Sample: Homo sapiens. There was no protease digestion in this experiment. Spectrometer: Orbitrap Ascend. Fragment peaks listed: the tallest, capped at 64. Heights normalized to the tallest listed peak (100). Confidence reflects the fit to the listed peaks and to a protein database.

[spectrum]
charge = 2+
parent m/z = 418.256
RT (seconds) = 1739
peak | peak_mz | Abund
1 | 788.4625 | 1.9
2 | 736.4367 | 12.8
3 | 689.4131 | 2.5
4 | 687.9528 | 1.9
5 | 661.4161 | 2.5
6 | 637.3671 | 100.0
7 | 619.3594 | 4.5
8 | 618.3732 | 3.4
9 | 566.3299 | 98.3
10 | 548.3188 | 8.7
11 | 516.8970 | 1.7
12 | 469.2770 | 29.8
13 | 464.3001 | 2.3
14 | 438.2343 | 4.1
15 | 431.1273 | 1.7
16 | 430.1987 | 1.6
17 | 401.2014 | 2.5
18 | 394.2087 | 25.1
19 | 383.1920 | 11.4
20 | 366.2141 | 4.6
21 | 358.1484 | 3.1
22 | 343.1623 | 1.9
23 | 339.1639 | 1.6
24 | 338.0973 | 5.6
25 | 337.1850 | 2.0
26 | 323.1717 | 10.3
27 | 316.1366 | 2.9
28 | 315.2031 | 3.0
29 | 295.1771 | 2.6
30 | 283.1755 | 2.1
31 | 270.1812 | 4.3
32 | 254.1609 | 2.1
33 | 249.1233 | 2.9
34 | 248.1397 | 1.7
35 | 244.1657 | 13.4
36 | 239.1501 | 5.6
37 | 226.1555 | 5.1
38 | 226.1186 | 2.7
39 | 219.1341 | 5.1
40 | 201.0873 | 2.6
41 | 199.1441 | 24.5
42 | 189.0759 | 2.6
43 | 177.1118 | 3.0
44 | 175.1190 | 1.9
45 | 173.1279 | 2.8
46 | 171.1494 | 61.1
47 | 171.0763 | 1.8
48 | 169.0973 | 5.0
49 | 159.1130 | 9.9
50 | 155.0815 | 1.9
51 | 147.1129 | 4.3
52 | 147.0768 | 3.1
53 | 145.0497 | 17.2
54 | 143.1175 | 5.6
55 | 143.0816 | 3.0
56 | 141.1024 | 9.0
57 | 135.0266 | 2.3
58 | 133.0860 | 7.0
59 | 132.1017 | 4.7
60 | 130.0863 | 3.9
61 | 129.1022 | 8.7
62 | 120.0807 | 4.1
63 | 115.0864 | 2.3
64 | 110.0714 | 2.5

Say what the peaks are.
mz,ion
147.1129,y1 +K
244.1657,y2 +P
315.2031,y3 +A
469.2770,y5 +PG
566.3299,y6 +P
637.3671,y7 +A
736.4367,y8 +V
199.1441,b2 +VV
270.1812,b3 +A
129.1022,y1-H2O
130.0863,y1-NH3
226.1555,y2-H2O
171.1494,a2
141.1024,int(AP-CO)
155.0815,int(PG)
169.0973,int(AP)
226.1186,int(PGA)
323.1717,int(APPG)

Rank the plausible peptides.
VVAPPGAPK 0.99

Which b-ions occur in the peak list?
b2 and b3.

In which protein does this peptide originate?
Eukaryotic peptide chain release factor GTP-binding subunit ERF3A (GSPT1, P15170), residues 63 to 71.